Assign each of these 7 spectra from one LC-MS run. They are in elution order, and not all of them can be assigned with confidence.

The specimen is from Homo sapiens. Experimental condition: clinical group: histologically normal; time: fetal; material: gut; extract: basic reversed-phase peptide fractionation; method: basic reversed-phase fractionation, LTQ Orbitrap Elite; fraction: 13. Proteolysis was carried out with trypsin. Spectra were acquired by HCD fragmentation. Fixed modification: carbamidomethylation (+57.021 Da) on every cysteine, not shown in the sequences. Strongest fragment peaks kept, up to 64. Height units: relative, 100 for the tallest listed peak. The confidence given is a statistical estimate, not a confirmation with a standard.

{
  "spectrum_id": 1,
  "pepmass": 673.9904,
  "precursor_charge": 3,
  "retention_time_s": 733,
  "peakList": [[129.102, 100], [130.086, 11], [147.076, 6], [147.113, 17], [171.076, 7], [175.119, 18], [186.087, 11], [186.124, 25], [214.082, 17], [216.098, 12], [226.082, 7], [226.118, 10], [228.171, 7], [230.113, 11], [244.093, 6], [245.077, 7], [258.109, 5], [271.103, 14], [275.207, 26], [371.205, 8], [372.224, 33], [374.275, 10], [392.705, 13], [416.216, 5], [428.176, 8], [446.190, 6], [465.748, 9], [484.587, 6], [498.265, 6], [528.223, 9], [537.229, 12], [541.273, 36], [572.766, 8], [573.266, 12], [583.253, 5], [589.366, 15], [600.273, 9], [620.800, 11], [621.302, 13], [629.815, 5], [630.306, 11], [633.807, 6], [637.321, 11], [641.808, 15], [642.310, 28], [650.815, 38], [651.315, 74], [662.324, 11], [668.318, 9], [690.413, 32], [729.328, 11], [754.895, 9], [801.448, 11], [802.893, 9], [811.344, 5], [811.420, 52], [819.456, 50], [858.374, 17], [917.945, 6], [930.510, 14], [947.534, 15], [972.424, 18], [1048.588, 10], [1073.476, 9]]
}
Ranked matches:
- GKGQNDEENTQETSQVKK (99%)
Bond coverage: 10 of 17 | Protein's organism: Homo sapiens
Fragment matches: 147.11 (y1), 275.21 (y2), 374.28 (y3), 589.37 (y5), 690.41 (y6), 819.46 (y7), 186.12 (b2), 371.21 (b4), 600.27 (b6), 537.23 (b10(2+)), 129.10 (y1-18), 130.09 (y1-17), 801.45 (y7-18), 465.75 (y8-17(2+)), 637.32 (y11-18(2+)), 226.12 (b3-17), 528.22 (b10-18(2+)), 668.32 (precursor-17(3+)), 416.22 (internal TSQV), 446.19 (internal QETS)

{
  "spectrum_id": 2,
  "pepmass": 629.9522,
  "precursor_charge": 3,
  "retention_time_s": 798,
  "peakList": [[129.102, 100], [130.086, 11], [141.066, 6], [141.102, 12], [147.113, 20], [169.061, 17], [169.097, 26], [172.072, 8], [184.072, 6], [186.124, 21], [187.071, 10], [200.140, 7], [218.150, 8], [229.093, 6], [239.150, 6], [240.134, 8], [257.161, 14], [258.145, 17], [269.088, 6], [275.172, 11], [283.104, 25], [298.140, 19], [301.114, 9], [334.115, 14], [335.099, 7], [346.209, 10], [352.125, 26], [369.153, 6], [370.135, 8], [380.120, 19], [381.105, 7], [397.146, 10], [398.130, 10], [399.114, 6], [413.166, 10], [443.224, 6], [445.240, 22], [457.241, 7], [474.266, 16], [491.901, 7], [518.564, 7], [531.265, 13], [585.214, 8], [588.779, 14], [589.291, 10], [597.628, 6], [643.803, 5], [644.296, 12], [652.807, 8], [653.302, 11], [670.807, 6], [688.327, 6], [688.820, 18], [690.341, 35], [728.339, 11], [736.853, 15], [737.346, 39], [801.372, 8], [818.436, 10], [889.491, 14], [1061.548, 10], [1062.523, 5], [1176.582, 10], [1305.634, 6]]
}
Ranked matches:
- EGNNPAEN[Deamidated]GDAKTDQAQK (90%)
Bond coverage: 15 of 17 | Protein's organism: Homo sapiens
Fragment matches: 147.11 (y1), 275.17 (y2), 346.21 (y3), 474.27 (y4), 589.29 (y5), 690.34 (y6), 818.44 (y7), 445.24 (y8(2+)), 531.27 (y10(2+)), 588.78 (y11(2+)), 653.30 (y12(2+)), 688.82 (y13(2+)), 737.35 (y14(2+)), 187.07 (b2), 301.11 (b3), 129.10 (y1-18), 130.09 (y1-17), 257.16 (y2-18), 258.15 (y2-17), 457.24 (y4-17), 644.30 (y12-18(2+)), 728.34 (y14-18(2+)), 169.06 (b2-18), 283.10 (b3-18), 397.15 (b4-18), 398.13 (b4-17), 141.10 (internal PA-28), 169.10 (internal PA), 172.07 (internal GN), 200.14 (internal AK), 229.09 (internal NN), 298.14 (internal PAE), 413.17 (internal PAEN[Deamidated]), 585.21 (internal PAEN[Deamidated]GD)

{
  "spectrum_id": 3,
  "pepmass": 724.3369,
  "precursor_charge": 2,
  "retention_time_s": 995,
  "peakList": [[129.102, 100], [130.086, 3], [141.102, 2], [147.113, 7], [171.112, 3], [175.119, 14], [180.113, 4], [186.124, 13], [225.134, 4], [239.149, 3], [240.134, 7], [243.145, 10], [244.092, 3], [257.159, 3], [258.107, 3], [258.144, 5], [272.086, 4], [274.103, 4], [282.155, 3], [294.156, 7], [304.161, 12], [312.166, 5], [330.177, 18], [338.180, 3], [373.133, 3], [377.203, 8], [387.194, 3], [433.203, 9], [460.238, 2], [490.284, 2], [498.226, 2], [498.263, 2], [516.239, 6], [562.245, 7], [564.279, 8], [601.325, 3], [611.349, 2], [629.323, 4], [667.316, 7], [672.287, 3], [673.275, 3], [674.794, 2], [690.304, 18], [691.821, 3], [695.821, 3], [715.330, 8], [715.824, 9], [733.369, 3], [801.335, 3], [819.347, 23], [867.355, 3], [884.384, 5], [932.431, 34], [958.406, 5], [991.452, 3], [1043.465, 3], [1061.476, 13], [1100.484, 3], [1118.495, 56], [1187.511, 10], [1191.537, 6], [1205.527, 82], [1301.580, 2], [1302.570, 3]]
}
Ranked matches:
- GGKSGELEQEEER (99%)
Bond coverage: 12 of 12 | Protein's organism: Homo sapiens
Fragment matches: 175.12 (y1), 304.16 (y2), 433.20 (y3), 562.25 (y4), 690.30 (y5), 819.35 (y6), 932.43 (y7), 1061.48 (y8), 1118.50 (y9), 1205.53 (y10), 667.32 (y11(2+)), 695.82 (y12(2+)), 243.15 (b3), 330.18 (b4), 387.19 (b5), 516.24 (b6), 629.32 (b7), 672.29 (y5-18), 673.28 (y5-17), 801.34 (y6-18), 1043.47 (y8-18), 1100.48 (y9-18), 1187.51 (y10-18), 225.13 (b3-18), 312.17 (b4-18), 498.23 (b6-18), 715.33 (precursor-18(2+)), 715.82 (precursor-17(2+)), 186.12 (internal GK), 258.11 (internal EQ), 274.10 (internal SGE)

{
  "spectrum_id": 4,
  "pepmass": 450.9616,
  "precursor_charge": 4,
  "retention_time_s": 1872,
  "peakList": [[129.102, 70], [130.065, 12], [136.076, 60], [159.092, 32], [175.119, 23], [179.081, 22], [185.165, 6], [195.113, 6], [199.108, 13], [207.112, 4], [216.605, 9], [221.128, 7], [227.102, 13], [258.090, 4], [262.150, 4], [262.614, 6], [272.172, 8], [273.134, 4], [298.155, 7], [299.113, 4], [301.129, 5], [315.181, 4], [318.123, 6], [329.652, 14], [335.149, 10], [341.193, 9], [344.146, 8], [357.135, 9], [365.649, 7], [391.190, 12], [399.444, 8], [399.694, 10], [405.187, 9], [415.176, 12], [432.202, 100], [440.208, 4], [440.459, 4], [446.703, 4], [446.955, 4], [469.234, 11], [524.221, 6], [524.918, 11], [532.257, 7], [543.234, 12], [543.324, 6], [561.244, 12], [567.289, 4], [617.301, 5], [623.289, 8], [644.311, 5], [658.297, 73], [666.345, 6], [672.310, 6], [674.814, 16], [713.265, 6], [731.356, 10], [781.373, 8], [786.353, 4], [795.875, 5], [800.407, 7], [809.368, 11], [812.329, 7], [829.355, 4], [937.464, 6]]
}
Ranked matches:
- [Carbamyl]-YHDRDVWKPEPCR (99%)
Bond coverage: 8 of 12 | Protein's organism: Homo sapiens
Fragment matches: 175.12 (y1), 335.15 (y2), 432.20 (y3), 216.61 (y3(2+)), 561.24 (y4), 658.30 (y5), 329.65 (y5(2+)), 532.26 (y12(3+)), 399.44 (y12(4+)), 365.65 (b5(2+)), 829.36 (b6), 318.12 (y2-17), 543.23 (y4-18), 713.27 (b5-17), 357.14 (b5-17(2+)), 812.33 (b6-17), 179.08 (a1), 446.70 (precursor-17(4+)), 199.11 (internal PE-28), 227.10 (internal PE), 258.09 (internal PC), 315.18 (internal WK), 524.22 (internal HDRD), 136.08 (immonium Y), 159.09 (immonium W), 399.69 (y12(4+) 13C), 446.96 (precursor-17(4+) 13C)

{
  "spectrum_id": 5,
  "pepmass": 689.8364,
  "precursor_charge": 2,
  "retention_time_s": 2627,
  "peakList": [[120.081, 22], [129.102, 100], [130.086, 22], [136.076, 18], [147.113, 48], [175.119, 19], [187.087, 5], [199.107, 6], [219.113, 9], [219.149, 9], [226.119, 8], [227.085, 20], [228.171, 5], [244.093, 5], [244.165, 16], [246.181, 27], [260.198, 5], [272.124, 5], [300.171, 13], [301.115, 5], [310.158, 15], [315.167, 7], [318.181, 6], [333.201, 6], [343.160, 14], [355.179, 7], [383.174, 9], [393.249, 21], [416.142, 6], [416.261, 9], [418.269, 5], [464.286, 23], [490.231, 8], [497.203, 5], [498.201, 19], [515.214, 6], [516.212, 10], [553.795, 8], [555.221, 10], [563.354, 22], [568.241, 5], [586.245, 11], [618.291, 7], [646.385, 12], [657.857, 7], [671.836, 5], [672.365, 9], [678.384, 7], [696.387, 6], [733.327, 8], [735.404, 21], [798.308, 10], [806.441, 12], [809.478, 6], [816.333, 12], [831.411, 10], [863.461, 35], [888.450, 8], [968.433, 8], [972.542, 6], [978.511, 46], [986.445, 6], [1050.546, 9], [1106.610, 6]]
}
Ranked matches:
- [Acetyl]-CLAEGAGDVAFVK (99%)
Bond coverage: 9 of 12 | Protein's organism: Homo sapiens
Fragment matches: 147.11 (y1), 246.18 (y2), 393.25 (y3), 464.29 (y4), 563.35 (y5), 678.38 (y6), 735.40 (y7), 806.44 (y8), 863.46 (y9), 516.21 (b4), 129.10 (y1-18), 130.09 (y1-17), 228.17 (y2-18), 498.20 (b4-18), 555.22 (b5-18), 798.31 (b8-18), 244.09 (internal AGD), 272.12 (internal GDV), 301.12 (internal GAGD), 318.18 (internal VAF), 343.16 (internal AGDV), 120.08 (immonium F)

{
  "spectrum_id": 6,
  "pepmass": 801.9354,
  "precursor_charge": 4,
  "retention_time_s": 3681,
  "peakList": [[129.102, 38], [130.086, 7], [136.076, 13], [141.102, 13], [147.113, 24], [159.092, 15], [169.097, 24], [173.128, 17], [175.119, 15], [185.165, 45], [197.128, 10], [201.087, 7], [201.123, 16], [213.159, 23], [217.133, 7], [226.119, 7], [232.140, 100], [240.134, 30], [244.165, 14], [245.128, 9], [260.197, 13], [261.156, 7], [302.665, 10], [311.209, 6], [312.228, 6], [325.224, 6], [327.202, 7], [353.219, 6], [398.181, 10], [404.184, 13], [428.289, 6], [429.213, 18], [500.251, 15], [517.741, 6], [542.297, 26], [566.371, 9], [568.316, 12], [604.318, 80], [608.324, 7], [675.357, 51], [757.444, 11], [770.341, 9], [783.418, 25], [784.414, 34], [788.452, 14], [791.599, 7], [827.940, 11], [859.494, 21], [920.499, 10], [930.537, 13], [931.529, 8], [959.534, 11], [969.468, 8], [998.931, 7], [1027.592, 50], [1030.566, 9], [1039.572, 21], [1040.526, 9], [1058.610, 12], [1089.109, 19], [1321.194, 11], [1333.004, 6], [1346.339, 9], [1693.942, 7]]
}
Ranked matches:
- LVNNGEKLEFLHKTPVEEVPAAIAPFQGR picked at isotope +1 (65%)
- LVNN[Deamidated]GEKLEFLHKTPVEEVPAAIAPFQGR (25%)
The extra dalton could be deamidation or an isotope peak.
Protein's organism: Homo sapiens
Fragment matches (top candidate): 175.12 (y1), 232.14 (y2), 604.32 (y5), 302.67 (y5(2+)), 675.36 (y6), 1030.57 (y19(2+)), 213.16 (b2), 327.20 (b3), 185.17 (a2), 240.13 (internal PAA), 353.22 (internal PAAI)

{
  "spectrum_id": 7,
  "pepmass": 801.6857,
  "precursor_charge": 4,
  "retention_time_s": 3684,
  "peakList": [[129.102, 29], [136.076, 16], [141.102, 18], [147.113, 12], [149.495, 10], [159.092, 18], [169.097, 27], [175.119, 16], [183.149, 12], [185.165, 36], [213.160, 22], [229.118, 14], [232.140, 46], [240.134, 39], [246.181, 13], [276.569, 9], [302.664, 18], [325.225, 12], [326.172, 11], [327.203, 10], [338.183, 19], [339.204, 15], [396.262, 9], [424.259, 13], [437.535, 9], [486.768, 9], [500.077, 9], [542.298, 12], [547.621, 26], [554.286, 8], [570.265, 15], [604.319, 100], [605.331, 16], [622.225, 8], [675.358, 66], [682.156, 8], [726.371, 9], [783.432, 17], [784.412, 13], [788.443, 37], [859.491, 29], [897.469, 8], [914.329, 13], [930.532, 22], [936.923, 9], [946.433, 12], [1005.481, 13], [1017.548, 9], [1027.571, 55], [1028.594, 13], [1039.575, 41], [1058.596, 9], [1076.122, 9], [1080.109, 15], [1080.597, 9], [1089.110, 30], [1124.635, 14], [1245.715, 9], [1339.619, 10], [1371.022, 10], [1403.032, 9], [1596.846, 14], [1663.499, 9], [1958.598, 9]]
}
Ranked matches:
- LVNNGEKLEFLHKTPVEEVPAAIAPFQGR (90%)
Bond coverage: 8 of 28 | Protein's organism: Homo sapiens
Fragment matches: 175.12 (y1), 232.14 (y2), 604.32 (y5), 302.66 (y5(2+)), 675.36 (y6), 338.18 (y6(2+)), 788.44 (y7), 1027.57 (y10), 213.16 (b2), 327.20 (b3), 185.17 (a2), 141.10 (internal PA-28), 169.10 (internal PA), 229.12 (internal VE), 240.13 (internal PAA), 326.17 (internal PVE), 339.20 (internal VPAA), 424.26 (internal PAAIA), 554.29 (internal PVEEV)